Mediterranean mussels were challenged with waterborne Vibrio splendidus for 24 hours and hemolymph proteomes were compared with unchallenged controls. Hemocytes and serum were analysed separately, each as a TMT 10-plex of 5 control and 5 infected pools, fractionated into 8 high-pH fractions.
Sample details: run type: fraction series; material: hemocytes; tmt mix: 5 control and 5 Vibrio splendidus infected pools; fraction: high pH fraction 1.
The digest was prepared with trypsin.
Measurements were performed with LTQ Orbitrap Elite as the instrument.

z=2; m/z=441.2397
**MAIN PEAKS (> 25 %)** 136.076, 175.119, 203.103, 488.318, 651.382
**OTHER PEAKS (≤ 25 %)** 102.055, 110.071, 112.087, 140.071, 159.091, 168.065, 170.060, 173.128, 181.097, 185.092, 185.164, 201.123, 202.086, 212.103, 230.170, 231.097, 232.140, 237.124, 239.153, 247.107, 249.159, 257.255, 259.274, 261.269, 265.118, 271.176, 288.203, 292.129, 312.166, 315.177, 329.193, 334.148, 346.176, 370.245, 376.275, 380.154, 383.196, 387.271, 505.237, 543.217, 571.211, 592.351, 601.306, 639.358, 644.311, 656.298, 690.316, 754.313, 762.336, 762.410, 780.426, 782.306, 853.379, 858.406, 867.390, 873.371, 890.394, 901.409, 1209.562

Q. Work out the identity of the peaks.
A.
175.119 → y1 +R
288.203 → y2 +L
387.271 → y3 +V
488.318 → y4 +T
651.382 → y5 +Y
780.426 → y6 +E
231.097 → b2 +TE
271.176 → y2-NH3
370.245 → y3-NH3
762.410 → y6-H2O
203.103 → a2
173.128 → internal TV-CO
201.123 → internal TV
237.124 → internal YT-CO
247.107 → internal YT-H2O
265.118 → internal YT
102.055 → imm. E
112.087 → imm. R-NH3
136.076 → imm. Y

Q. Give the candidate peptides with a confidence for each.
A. TEYTVLR
Probability: 99%

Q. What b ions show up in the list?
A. b2.

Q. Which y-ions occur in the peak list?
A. y1, y2, y3, y4, y5 and y6.